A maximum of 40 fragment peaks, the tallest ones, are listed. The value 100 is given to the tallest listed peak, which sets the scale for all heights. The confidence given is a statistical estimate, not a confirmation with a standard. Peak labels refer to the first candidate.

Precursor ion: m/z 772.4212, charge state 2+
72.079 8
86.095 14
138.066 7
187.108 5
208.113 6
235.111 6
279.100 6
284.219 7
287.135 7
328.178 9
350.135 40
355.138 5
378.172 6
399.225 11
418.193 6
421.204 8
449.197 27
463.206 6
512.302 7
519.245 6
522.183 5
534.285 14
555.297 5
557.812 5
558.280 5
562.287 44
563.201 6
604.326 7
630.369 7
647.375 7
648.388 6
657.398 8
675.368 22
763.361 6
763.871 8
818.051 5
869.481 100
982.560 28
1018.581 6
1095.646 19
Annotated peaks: 657.40 [y6], 869.48 [y8 +PD], 982.56 [y9 +I], 1095.65 [y10 +L], 235.11 [b2 +AY], 350.14 [b3 +D], 449.20 [b4 +V], 562.29 [b5 +L], 675.37 [b6 +I], 421.20 [a4], 647.38 [a6], 72.08 [imm(V)], 86.10 [imm(L/I)]
Candidate: AYDVLIPDQGIALR
Estimated probability: 90%
Other possibilities: none in contention
Precursor error: -8.3 ppm; Matched intensity: 65%; Bond coverage: 6 of 13; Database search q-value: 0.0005; From protein: thioredoxin-dependent peroxiredoxin (L484_018842, W9S0A5); Location: 179-192; Observed mass: 1542.828 Da; Residues the ladder does not order: A1-Y2, P7-D8, Q9-R14

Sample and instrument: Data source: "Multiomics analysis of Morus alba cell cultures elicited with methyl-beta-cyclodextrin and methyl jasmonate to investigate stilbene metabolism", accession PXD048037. Sample origin: Morus alba. The sample: material: suspension culture cells; extract: total protein, phenol extraction, tryptic digest; treatment: control (unelicited); time: 72 h. Enzyme used for proteolysis: trypsin. Instrument: 6550 iFunnel Q-TOF LC/MS (fragmentation by CID).